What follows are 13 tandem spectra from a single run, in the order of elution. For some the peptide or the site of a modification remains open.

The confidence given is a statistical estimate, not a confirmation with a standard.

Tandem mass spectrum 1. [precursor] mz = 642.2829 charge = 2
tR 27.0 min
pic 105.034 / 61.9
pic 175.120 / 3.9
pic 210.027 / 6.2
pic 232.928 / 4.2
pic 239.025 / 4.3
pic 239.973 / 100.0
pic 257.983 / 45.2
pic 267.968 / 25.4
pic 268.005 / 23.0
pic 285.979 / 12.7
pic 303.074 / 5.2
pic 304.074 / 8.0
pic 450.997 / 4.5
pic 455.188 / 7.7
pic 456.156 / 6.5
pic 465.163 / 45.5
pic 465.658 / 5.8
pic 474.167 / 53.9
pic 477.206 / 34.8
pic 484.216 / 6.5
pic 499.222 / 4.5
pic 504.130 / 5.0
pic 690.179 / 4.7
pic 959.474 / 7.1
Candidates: not identified

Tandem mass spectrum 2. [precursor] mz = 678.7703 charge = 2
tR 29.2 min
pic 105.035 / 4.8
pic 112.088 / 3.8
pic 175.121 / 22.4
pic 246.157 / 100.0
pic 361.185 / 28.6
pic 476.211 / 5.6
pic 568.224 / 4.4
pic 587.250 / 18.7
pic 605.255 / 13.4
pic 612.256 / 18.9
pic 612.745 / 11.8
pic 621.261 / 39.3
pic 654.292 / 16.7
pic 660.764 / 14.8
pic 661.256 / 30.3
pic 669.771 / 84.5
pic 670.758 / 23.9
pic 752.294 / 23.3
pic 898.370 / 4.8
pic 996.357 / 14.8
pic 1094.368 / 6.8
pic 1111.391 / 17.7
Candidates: no peptide assigned

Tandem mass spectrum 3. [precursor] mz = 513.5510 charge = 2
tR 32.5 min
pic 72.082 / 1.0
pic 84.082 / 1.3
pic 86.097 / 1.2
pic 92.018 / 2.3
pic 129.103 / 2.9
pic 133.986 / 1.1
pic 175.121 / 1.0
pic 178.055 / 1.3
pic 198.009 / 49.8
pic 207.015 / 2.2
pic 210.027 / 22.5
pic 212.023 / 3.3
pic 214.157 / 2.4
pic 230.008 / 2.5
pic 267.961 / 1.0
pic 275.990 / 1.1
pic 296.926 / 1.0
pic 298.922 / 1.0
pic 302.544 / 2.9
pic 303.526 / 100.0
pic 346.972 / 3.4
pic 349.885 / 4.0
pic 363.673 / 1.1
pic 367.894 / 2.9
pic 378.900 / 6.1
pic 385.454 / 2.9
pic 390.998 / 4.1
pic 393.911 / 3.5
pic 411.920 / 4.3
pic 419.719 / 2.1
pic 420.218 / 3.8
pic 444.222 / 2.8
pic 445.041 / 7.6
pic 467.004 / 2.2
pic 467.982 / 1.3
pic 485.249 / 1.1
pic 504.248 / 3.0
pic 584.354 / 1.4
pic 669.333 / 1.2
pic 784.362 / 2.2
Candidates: no confident match

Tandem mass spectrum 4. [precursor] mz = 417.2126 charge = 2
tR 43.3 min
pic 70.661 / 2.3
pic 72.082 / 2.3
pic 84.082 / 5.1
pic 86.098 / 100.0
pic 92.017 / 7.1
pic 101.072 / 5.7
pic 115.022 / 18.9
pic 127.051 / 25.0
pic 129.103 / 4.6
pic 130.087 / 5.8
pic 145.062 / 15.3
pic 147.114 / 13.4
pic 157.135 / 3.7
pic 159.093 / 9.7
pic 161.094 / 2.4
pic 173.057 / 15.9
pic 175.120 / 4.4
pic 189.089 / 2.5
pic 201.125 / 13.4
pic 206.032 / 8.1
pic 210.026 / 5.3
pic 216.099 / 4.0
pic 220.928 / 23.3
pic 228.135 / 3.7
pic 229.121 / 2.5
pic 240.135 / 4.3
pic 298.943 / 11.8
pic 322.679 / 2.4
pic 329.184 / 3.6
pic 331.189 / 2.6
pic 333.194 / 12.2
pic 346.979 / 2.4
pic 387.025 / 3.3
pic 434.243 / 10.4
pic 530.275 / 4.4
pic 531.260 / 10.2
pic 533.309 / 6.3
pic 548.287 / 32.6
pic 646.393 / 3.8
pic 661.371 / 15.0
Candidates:
* GDINTWK (confidence 90%)
PTMs: none | Molecular formula: C37H56N10O12 | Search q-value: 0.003
Annotation: 84.08 = K-NH3 immonium | 86.10 = L/I immonium | 129.10 = y(1)-H2O | 130.09 = y(1)-NH3 | 145.06 = a(2) | 147.11 = y(1) | 159.09 = W immonium | 173.06 = b(2) | 201.13 = int DI-CO | 216.10 = int NT | 228.14 = int IN | 229.12 = int DI | 322.68 = y(5)-NH3²⁺ | 329.18 = int INT | 331.19 = y(5)²⁺ | 333.19 = y(2) | 434.24 = y(3) | 530.28 = y(4)-H2O | 531.26 = y(4)-NH3 | 548.29 = y(4) | 661.37 = y(5)

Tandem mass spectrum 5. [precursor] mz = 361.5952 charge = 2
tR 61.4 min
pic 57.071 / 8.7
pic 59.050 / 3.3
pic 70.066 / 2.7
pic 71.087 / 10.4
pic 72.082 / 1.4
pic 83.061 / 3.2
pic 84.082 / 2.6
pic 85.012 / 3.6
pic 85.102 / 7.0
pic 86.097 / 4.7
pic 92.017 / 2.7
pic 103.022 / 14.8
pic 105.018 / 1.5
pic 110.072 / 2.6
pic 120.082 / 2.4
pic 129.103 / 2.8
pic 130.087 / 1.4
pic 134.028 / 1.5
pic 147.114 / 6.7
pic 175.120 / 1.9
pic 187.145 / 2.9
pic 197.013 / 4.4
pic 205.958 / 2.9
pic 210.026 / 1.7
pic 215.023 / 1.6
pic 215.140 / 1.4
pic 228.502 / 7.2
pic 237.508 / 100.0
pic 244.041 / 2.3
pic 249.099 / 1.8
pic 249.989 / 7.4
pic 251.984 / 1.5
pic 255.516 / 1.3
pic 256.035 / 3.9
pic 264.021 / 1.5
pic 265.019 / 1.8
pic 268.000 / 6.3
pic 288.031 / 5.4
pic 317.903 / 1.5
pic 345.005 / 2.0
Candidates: not identified

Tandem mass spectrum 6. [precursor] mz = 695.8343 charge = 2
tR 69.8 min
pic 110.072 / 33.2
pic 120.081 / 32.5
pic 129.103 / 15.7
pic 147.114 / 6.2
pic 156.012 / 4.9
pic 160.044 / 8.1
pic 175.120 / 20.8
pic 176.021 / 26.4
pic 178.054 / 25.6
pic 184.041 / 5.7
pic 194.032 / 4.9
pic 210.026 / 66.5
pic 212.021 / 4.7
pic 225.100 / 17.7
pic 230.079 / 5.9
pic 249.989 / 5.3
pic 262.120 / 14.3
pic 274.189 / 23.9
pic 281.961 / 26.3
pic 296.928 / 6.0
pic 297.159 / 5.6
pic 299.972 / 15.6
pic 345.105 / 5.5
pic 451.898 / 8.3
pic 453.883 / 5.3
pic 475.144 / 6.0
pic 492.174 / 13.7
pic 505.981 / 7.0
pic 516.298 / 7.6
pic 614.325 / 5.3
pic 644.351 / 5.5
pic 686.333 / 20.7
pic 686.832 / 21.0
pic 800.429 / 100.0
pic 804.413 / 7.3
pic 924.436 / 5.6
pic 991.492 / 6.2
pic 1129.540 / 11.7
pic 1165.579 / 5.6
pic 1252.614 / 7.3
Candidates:
* FNDDVPTAAADVR (confidence 90%)
PTMs: none | Molecular formula: C59H91N17O22 | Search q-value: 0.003
Annotation: 120.08 = F immonium | 175.12 = y(1) | 262.12 = b(2) | 274.19 = y(2) | 345.11 = int NDD | 475.14 = b(4)-NH3 | 492.17 = b(4) | 686.83 = p-H2O²⁺ | 800.43 = y(8)

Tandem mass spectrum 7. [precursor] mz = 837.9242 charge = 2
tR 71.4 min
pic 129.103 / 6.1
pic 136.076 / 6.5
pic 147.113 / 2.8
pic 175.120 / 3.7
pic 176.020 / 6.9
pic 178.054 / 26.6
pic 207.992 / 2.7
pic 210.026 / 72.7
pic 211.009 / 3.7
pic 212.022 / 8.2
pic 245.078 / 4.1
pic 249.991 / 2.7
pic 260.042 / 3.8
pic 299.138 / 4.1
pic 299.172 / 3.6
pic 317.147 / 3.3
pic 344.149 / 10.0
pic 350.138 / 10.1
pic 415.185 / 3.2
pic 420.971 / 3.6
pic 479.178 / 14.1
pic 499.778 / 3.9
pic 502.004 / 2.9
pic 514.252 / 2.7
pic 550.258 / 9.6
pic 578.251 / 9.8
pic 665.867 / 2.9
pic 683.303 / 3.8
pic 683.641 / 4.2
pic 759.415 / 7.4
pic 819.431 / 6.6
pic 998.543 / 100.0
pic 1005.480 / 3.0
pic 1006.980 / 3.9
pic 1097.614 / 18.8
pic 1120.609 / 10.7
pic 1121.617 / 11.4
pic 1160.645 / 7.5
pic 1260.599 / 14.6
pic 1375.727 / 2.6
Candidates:
* AYDEVVPAAGATNAAVR (confidence 90%)
PTMs: none | Molecular formula: C72H115N21O25 | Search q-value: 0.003
Annotation: 136.08 = Y immonium | 175.12 = y(1) | 245.08 = int DE | 344.15 = int DEV | 350.14 = b(3) | 479.18 = b(4) | 499.78 = y(11)²⁺ | 550.26 = a(5) | 578.25 = b(5) | 759.42 = y(8) | 998.54 = y(11) | 1097.61 = y(12)

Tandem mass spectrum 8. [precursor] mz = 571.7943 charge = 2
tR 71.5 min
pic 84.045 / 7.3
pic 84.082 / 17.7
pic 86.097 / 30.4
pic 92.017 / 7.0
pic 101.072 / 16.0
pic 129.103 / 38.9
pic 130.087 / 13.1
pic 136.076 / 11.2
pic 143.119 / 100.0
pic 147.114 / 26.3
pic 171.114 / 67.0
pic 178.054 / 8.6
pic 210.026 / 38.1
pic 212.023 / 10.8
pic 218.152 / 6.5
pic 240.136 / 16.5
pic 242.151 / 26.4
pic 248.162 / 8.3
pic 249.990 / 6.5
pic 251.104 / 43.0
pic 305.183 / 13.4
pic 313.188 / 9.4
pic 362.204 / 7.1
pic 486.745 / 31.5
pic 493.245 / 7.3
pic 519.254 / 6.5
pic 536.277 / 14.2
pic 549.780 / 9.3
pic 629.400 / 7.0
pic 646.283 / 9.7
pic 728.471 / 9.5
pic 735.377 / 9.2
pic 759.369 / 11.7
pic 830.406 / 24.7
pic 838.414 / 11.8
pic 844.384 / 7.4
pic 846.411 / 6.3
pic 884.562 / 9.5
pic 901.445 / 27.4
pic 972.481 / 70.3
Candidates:
* GIAALDYYTR (confidence 25%)
* other (confidence 75%)
Annotation: 86.10 = L/I immonium | 136.08 = Y immonium | 143.12 = a(2) | 171.11 = b(2) | 242.15 = b(3) | 313.19 = b(4) | 486.75 = y(8)²⁺ | 830.41 = y(6) | 901.45 = y(7) | 972.48 = y(8)

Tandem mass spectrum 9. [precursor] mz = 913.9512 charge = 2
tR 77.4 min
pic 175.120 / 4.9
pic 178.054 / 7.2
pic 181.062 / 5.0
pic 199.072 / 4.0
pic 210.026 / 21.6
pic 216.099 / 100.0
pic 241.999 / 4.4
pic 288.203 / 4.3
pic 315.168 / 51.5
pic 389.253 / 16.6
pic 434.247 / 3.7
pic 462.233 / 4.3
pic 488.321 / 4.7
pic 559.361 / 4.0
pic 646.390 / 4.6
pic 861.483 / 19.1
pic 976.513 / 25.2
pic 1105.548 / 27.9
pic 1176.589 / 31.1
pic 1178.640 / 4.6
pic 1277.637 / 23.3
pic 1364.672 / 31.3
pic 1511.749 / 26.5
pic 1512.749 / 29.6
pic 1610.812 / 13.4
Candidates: unknown
Some peaks fit a peptide that may have been co-isolated: SQVFSTAEDSQSAVTIR (2+), giving 175.12 = y(1) | 216.10 = b(2) | 288.20 = y(2) | 315.17 = b(3) | 389.25 = y(3) | 462.23 = b(4) | 488.32 = y(4) | 646.39 = y(6) | 861.48 = y(8) | 1105.55 = y(10) | 1176.59 = y(11) | 1277.64 = y(12) | 1364.67 = y(13) | 1610.81 = y(15)

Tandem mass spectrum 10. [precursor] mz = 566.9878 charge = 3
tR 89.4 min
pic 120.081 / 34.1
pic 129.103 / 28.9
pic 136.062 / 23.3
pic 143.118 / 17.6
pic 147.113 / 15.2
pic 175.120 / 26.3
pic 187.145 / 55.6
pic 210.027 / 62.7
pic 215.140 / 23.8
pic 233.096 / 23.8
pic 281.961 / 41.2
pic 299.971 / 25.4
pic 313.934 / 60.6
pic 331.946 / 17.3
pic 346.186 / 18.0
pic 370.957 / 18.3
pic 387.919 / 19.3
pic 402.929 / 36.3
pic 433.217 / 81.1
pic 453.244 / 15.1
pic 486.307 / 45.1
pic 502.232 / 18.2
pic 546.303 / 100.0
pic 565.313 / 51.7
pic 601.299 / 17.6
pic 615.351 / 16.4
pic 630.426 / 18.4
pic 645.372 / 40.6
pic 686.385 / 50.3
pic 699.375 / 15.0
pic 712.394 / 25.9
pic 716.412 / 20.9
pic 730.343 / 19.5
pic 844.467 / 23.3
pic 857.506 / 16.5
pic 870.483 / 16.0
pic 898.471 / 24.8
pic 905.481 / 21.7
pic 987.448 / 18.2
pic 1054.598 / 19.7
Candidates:
* TINDKGLIGAAVLSGNR (confidence 99%)
PTMs: none | Molecular formula: C72H127N23O24 | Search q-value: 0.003
Annotation: 175.12 = y(1) | 187.15 = a(2) | 215.14 = b(2) | 346.19 = y(3) | 433.22 = y(4) | 546.30 = y(5) | 645.37 = y(6) | 699.38 = y(7)-NH3 | 716.41 = y(7) | 844.47 = y(9) | 1054.60 = b(11)
Apparently also in the isolation window: SREEVEEQFGGLYR (3+), giving 502.23 = b(4) | 565.31 = y(5) | 601.30 = b(5) | 730.34 = b(6) | 987.45 = b(8)

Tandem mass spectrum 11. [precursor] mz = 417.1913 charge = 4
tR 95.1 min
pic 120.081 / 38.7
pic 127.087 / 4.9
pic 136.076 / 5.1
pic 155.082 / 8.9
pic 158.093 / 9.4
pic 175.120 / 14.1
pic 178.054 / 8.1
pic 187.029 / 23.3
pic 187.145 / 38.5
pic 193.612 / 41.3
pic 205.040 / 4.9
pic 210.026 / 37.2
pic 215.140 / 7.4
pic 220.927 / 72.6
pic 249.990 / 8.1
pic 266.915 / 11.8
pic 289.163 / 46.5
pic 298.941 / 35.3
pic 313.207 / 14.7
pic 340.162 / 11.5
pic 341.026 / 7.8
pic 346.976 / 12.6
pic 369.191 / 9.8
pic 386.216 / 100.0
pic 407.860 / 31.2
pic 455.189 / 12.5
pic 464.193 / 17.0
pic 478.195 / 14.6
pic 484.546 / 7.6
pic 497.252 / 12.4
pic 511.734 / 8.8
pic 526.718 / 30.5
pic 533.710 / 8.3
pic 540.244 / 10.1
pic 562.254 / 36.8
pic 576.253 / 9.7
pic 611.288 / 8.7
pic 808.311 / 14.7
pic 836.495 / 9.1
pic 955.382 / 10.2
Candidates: unassigned

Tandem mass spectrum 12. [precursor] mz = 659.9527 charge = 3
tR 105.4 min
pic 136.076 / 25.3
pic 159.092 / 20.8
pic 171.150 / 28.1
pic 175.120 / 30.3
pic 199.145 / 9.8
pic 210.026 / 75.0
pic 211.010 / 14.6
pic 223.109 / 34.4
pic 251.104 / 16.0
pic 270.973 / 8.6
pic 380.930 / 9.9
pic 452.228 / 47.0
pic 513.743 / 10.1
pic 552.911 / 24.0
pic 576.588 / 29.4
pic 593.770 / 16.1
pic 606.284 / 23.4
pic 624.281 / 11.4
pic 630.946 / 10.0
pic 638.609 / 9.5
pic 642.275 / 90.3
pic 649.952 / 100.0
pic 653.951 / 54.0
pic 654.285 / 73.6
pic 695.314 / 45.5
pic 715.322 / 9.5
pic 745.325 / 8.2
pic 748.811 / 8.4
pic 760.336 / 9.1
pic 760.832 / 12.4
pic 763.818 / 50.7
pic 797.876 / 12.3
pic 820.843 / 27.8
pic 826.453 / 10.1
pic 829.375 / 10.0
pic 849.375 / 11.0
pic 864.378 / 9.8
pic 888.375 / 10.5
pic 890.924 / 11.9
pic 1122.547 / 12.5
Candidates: no peptide assigned

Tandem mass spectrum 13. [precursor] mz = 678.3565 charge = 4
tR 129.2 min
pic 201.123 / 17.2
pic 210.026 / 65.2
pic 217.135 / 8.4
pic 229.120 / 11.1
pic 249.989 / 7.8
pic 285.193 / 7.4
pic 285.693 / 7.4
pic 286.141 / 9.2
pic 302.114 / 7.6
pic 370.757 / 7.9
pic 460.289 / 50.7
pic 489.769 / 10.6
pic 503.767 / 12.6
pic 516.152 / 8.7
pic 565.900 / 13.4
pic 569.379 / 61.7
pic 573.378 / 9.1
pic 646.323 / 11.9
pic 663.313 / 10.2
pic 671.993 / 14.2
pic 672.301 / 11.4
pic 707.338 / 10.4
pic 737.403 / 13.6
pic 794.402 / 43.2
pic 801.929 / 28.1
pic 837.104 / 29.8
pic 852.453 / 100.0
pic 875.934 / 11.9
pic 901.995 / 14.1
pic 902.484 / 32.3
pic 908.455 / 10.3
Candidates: no peptide assigned

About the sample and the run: Enzyme: trypsin. Data acquired on Q Exactive.